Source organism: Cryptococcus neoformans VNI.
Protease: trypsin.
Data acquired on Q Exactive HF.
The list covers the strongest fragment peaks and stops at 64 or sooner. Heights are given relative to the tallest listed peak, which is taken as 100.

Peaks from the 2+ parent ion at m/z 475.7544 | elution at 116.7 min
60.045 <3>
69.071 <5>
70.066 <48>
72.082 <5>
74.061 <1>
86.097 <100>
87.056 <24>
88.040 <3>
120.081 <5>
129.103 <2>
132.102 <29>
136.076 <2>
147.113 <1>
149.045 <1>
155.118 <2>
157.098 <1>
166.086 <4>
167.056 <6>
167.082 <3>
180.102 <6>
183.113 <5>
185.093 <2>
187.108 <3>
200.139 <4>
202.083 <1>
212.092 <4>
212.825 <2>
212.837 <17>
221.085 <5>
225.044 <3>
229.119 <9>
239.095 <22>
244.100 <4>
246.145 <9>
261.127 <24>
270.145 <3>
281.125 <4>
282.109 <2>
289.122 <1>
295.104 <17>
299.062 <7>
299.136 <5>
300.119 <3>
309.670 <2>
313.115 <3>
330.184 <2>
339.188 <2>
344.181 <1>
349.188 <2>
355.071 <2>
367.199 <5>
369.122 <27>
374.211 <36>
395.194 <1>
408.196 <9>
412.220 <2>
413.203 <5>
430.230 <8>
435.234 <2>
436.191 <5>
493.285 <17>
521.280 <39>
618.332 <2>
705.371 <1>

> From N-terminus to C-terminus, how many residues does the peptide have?
Residue count: 8.

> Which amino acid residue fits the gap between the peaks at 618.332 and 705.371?
Measured gap 87.039 versus residue mass 87.032: a match to serine (S).

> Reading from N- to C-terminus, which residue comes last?
L/I, that is, leucine or isoleucine.

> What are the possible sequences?
IM[Oxidation]LFPSNI
Probability: 99%
Next best: -

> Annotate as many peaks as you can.
60.045	imm. S
70.066	imm. P
86.097	imm. L/I
87.056	imm. N
120.081	imm. F
132.102	y1
157.098	internal PS-CO
167.082	internal PS-H2O
185.093	internal PS
202.083	internal SN
229.119	y2-NH3
246.145	y2
261.127	b2
281.125	internal PSN-H2O
299.136	internal PSN
374.211	b3
408.196	internal M[Oxidation]LF
412.220	y4-H2O
413.203	y4-NH3
430.230	y4
493.285	a4
521.280	b4
618.332	b5
705.371	b6

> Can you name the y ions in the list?
y1, y2 and y4.

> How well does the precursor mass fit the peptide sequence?
m/z (calc) = 475.7544; error = 0.0 ppm.

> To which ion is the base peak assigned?
The identity of the m/z 86.097 peak is imm. L/I: the immonium ion of leucine or isoleucine.